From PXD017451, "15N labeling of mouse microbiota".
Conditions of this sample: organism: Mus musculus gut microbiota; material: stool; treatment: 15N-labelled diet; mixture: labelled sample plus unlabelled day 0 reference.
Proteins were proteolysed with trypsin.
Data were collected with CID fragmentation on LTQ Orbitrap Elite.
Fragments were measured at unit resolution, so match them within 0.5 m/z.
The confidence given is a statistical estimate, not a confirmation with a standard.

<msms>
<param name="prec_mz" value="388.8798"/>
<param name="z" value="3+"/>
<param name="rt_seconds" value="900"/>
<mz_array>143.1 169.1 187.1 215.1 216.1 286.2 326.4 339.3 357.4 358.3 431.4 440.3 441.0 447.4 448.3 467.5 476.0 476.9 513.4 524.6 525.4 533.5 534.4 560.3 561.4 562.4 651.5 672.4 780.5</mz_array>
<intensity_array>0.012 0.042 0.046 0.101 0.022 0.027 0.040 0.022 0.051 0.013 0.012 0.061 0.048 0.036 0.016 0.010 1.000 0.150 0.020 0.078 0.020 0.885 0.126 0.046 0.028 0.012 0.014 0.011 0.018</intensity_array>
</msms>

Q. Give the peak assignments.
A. y9 2+ 476.0, y10 2+ 533.5, b2 215.1, y8 2+ 440.3, a4 357.4, a2 187.1, y6 2+ 326.4, y4 447.4, b3 286.2, y7 780.5, y6 651.5

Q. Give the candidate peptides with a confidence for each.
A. VDAVEGFATKK
How sure: very high, 99%

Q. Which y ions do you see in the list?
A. y4, y6, y7, y8, y9 and y10.

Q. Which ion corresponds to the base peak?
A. The signal at m/z 476.0 is annotated y9 2+: the last 9 residues (AVEGFATKK), charge 2+.

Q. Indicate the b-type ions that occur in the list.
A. b2 and b3.